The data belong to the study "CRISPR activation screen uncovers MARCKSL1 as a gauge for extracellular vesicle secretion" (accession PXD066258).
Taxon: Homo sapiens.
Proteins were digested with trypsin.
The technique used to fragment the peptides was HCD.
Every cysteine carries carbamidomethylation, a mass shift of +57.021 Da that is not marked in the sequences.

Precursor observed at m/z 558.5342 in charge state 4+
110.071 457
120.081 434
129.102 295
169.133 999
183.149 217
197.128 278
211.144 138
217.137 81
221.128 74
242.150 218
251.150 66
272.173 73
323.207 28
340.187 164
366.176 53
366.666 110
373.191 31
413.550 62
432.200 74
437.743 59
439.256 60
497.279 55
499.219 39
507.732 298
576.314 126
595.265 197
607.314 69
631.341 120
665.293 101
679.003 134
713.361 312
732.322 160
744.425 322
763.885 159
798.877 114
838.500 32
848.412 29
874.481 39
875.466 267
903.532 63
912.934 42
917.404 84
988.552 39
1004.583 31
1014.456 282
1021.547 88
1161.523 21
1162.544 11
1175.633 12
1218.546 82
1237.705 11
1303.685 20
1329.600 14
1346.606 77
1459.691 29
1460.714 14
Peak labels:
272.173: y2
432.200: y3
595.265: y4
732.322: y5
366.666: y5++
917.404: y7
1014.456: y8
507.732: y8++
1161.523: y9
1218.546: y10
1346.606: y11
1459.691: y12
798.877: y13++
848.412: y14++
912.934: y15++
679.003: y17+++
197.128: b2
499.219: y8-NH3++
665.293: y11-NH3++
169.133: a2
183.149: internal-PL-CO
211.144: internal-PL
242.150: internal-IQ
251.150: internal-HI
340.187: internal-PLE
366.176: internal-EVH
439.256: internal-VPLE
576.314: internal-PLEVH
110.071: immonium H
120.081: immonium F
Best hit: PVPLEVHIQGFPGQHYCPR (prob. 99%)
Modifications: only the fixed ones | From protein: Activating signal cointegrator 1 complex subunit 3 (ASCC3, Q8N3C0) | Species: Homo sapiens | Order taken from the database: P1-V2, P3-L4, G13-Q14, P18-R19